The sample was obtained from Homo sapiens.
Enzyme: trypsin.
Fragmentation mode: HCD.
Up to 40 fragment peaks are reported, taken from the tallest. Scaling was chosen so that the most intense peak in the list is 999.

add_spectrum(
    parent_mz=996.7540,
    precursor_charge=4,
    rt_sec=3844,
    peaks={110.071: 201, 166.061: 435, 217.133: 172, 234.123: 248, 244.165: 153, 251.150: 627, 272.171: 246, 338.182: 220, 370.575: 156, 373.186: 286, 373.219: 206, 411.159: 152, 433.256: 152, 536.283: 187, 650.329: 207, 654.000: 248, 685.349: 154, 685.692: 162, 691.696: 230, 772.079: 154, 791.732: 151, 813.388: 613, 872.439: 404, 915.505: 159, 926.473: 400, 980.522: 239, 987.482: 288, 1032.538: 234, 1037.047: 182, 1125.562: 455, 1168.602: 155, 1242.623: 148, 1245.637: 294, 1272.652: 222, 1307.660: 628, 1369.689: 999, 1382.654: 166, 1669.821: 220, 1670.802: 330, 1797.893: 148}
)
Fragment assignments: 272.171 (y2); 373.219 (y3); 536.283 (y4); 650.329 (y5); 813.388 (y6); 926.473 (y7); 1125.562 (y9); 1272.652 (y10); 1369.689 (y11); 685.349 (y11++); 1669.821 (y15); 251.150 (b2); 338.182 (b3); 915.505 (b16++); 1037.047 (b18++); 691.696 (b18+++); 772.079 (b20+++); 1307.660 (b24++); 433.256 (b4-H2O); 217.133 (b4-H2O++); 373.186 (PFQ internal); 110.071 (imm. H)
Best candidate: IHSLSSNKPQRPVFTHENIQGGGEPFQALYNYTPR selected as M+1, 90%
Modifications: none | Protein's organism: Homo sapiens | Precursor neutral mass: 3982.987 Da (M+1 peak) | Stretches of unproven order: I1-H2, L4-H16, E17-N18, I19-Q20, G21-E24, Q27-A28, P34-R35